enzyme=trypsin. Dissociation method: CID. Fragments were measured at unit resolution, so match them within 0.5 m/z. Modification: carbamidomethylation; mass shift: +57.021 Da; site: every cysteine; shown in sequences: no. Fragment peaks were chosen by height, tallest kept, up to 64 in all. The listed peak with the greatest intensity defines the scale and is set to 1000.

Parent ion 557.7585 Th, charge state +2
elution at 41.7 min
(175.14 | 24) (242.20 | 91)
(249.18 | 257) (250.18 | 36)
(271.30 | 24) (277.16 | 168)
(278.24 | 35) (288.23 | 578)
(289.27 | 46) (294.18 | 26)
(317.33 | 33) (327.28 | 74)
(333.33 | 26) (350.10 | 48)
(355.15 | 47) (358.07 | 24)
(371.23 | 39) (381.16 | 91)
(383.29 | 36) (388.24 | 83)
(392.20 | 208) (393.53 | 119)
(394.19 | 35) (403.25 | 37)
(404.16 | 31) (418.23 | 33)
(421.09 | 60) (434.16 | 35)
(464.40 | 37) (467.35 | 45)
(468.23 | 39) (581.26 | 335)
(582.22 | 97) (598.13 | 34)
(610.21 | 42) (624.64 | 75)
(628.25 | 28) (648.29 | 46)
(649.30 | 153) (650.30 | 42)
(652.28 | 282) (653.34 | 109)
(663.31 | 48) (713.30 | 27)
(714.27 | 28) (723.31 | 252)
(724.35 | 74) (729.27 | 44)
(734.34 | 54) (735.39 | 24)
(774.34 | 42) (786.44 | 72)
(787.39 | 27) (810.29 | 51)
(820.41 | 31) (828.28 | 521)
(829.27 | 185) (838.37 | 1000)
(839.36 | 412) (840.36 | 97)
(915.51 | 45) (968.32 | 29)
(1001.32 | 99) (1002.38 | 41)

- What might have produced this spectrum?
  IYDAAEASM[+15.9949]K
Match probability: 99%

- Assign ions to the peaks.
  {"y2": 294.18, "y3": 381.16, "y5": 581.26, "y6": 652.28, "y7": 723.31, "y8": 838.37, "y9": 1001.32, "b2": 277.16, "b3": 392.20, "b6": 663.31, "b7": 734.34, "b9": 968.32, "y4-H2O": 434.16, "y8-H2O": 820.41, "a2": 249.18, "y5 iso1": 582.22, "y6 iso1": 653.34, "y7 iso1": 724.35, "b7 iso1": 735.39, "y8 iso1": 839.36, "y9 iso1": 1002.38}

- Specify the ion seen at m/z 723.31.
  Identity of m/z 723.31: y7 - the last 7 residues (AAEASMK), charge 1+.